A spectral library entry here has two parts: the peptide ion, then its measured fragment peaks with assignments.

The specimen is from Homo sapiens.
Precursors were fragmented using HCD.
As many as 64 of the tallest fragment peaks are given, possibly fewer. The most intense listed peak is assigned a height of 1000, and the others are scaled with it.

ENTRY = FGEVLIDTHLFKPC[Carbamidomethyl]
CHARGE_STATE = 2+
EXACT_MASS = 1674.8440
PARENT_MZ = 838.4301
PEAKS
    mz:276.101 h:1000 annotation:y2
    mz:1217.580 h:592
    mz:1216.580 h:520
    mz:334.139 h:465 annotation:b3
    mz:358.211 h:248
    mz:245.128 h:225
    mz:120.081 h:224 annotation:F immonium
    mz:344.196 h:207
    mz:205.097 h:206 annotation:b2
    mz:1017.486 h:191 annotation:y8
    mz:433.207 h:183 annotation:b4
    mz:1130.563 h:179 annotation:y9
    mz:404.195 h:161 annotation:y3
    mz:1243.640 h:156 annotation:y10
    mz:197.128 h:146
    mz:179.048 h:144 annotation:y1
    mz:286.139 h:143 annotation:internal GEV
    mz:429.283 h:133
    mz:129.102 h:128
    mz:1125.600 h:128 annotation:b10
    mz:457.281 h:122
    mz:580.310 h:121
    mz:551.270 h:121
    mz:467.224 h:117 annotation:internal IDTH
    mz:1400.746 h:116 annotation:b12
    mz:405.212 h:114 annotation:a4
    mz:727.378 h:113 annotation:y12-H2O^2+
    mz:518.298 h:110 annotation:a5
    mz:1244.660 h:107 annotation:a11
    mz:1272.669 h:107 annotation:b11
    mz:614.286 h:103
    mz:546.291 h:101 annotation:b5
    mz:447.222 h:96
    mz:840.462 h:91
    mz:1012.501 h:89 annotation:b9
    mz:608.789 h:88
    mz:217.134 h:88
    mz:902.453 h:85 annotation:y7
    mz:517.313 h:85
    mz:801.407 h:81 annotation:y6
    mz:855.478 h:80
    mz:664.344 h:80 annotation:y5
    mz:501.270 h:76
    mz:136.076 h:71
    mz:169.134 h:70
    mz:399.222 h:68 annotation:internal GEVL
    mz:354.140 h:62 annotation:internal DTH
    mz:671.864 h:60 annotation:y11^2+
    mz:742.383 h:58
    mz:968.555 h:58
    mz:693.388 h:56
    mz:261.159 h:53 annotation:internal LF
    mz:622.328 h:53 annotation:y10^2+
    mz:947.479 h:53
    mz:229.118 h:52 annotation:internal EV
    mz:627.357 h:52
    mz:233.164 h:52 annotation:internal LF-CO
    mz:526.311 h:49 annotation:internal HLFK
    mz:352.197 h:49 annotation:internal THL
    mz:1477.733 h:48
    mz:1331.659 h:46
    mz:402.203 h:45
    mz:187.070 h:45 annotation:internal GE
    mz:1330.657 h:44
Probability: 0.99

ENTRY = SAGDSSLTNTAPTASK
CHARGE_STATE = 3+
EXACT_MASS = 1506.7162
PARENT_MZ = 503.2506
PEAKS
    mz:131.083 h:1000 annotation:a2
    mz:159.078 h:749 annotation:b2
    mz:574.324 h:525 annotation:y6
    mz:789.416 h:400 annotation:y8
    mz:675.375 h:374 annotation:y7
    mz:873.446 h:269 annotation:y9-NH3
    mz:872.455 h:267 annotation:y9-H2O
    mz:216.100 h:250 annotation:b3
    mz:299.065 h:231
    mz:890.463 h:204 annotation:y9
    mz:771.405 h:202 annotation:y8-H2O
    mz:772.397 h:186 annotation:y8-NH3
    mz:305.185 h:185 annotation:y3
    mz:252.148 h:179 annotation:y5^2+
    mz:485.277 h:176 annotation:y5-H2O
    mz:270.147 h:155 annotation:internal TAP
    mz:331.128 h:146 annotation:b4
    mz:234.146 h:139 annotation:y2
    mz:198.089 h:132 annotation:b3-H2O
    mz:505.191 h:116 annotation:b6
    mz:469.170 h:115
    mz:406.234 h:112 annotation:y4
    mz:357.179 h:111 annotation:internal PTAS
    mz:487.180 h:98 annotation:b6-H2O
    mz:600.261 h:94 annotation:b7-H2O
    mz:458.707 h:86
    mz:701.312 h:82 annotation:b8-H2O
    mz:776.354 h:81
    mz:299.136 h:80 annotation:internal TNT-H2O
    mz:329.111 h:77
    mz:386.703 h:74 annotation:y8-NH3^2+
    mz:916.407 h:73 annotation:b10-H2O
    mz:147.114 h:72 annotation:y1
    mz:561.257 h:72
    mz:260.090 h:70 annotation:internal GDS
    mz:415.040 h:69
    mz:375.190 h:68
    mz:582.256 h:68
    mz:666.330 h:67 annotation:y14-H2O^2+
    mz:618.281 h:66 annotation:b7
    mz:311.101 h:66
    mz:758.333 h:64
    mz:683.310 h:63
    mz:416.218 h:57 annotation:internal SLTN
    mz:329.185 h:57 annotation:y7-H2O^2+
    mz:986.532 h:57 annotation:y10-NH3
    mz:657.343 h:57
    mz:129.103 h:55 annotation:y1-H2O
    mz:418.160 h:53 annotation:b5
    mz:181.098 h:52
    mz:317.149 h:51 annotation:internal TNT
    mz:167.057 h:51
    mz:244.095 h:50 annotation:internal AGD
    mz:386.208 h:49 annotation:y8-H2O^2+
    mz:719.330 h:48 annotation:b8
    mz:436.730 h:48 annotation:y9-H2O^2+
    mz:225.111 h:48
    mz:493.272 h:47 annotation:y10-H2O^2+
    mz:580.309 h:47 annotation:y12-H2O^2+
    mz:339.169 h:46
    mz:432.213 h:45
    mz:451.160 h:44
    mz:985.540 h:44 annotation:y10-H2O
    mz:536.790 h:43 annotation:y11-H2O^2+
Probability: 0.99